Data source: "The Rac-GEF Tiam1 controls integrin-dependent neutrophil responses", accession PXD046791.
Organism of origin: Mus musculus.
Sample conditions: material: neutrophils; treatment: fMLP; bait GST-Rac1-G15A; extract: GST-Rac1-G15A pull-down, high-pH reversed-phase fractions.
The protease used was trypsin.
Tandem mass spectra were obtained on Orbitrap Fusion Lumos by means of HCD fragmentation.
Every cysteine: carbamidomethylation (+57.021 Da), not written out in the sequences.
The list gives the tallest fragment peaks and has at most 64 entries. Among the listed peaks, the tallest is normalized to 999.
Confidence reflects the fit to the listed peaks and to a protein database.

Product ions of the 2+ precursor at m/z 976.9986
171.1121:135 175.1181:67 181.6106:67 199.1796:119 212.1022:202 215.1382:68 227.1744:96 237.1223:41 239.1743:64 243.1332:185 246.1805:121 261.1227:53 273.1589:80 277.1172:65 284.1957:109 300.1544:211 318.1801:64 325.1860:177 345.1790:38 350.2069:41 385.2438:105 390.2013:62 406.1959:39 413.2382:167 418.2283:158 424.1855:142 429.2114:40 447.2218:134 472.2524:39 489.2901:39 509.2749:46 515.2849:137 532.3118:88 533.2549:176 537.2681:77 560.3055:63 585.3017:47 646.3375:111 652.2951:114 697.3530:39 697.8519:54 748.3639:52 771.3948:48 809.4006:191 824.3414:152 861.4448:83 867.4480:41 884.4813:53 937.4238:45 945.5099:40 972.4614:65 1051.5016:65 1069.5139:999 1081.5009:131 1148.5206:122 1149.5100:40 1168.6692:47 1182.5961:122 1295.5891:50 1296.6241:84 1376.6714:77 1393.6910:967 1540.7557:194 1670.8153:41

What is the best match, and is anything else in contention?
LGLEFPNLPYYIDGDVK (99%)

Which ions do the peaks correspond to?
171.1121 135 b2
175.1181 67 unassigned
181.6106 67 unassigned
199.1796 119 unassigned
212.1022 202 internal-PN
215.1382 68 internal-LE-CO
227.1744 96 unassigned
237.1223 41 unassigned
239.1743 64 unassigned
243.1332 185 internal-LE
246.1805 121 y2
261.1227 53 internal-PY
273.1589 80 unassigned
277.1172 65 internal-EF
284.1957 109 b3
300.1544 211 internal-GLE
318.1801 64 unassigned
325.1860 177 internal-PNL
345.1790 38 unassigned
350.2069 41 unassigned
385.2438 105 a4
390.2013 62 internal-LEF
406.1959 39 unassigned
413.2382 167 b4
418.2283 158 y4
424.1855 142 internal-PYY
429.2114 40 unassigned
447.2218 134 internal-GLEF
472.2524 39 internal-FPNL
489.2901 39 unassigned
509.2749 46 unassigned
515.2849 137 unassigned
532.3118 88 a5
533.2549 176 y5
537.2681 77 internal-LPYY
560.3055 63 b5
585.3017 47 internal-PNLPY
646.3375 111 y6
652.2951 114 internal-PYYID
697.3530 39 y12²⁺
697.8519 54 y12²⁺+i
748.3639 52 internal-PNLPYY
771.3948 48 b7
809.4006 191 y7
824.3414 152 unassigned
861.4448 83 unassigned
867.4480 41 b8-NH3
884.4813 53 b8
937.4238 45 unassigned
945.5099 40 unassigned
972.4614 65 y8
1051.5016 65 y9-H2O
1069.5139 999 y9
1081.5009 131 unassigned
1148.5206 122 unassigned
1149.5100 40 unassigned
1168.6692 47 unassigned
1182.5961 122 y10
1295.5891 50 unassigned
1296.6241 84 unassigned
1376.6714 77 y12-NH3
1393.6910 967 y12
1540.7557 194 y13
1670.8153 41 unassigned

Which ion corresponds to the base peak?
For m/z 1069.5139, the assignment is y9: the last 9 residues (PYYIDGDVK), charge 1+.

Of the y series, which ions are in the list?
y2, y4, y5, y6, y7, y8, y9, y10, y12 and y13.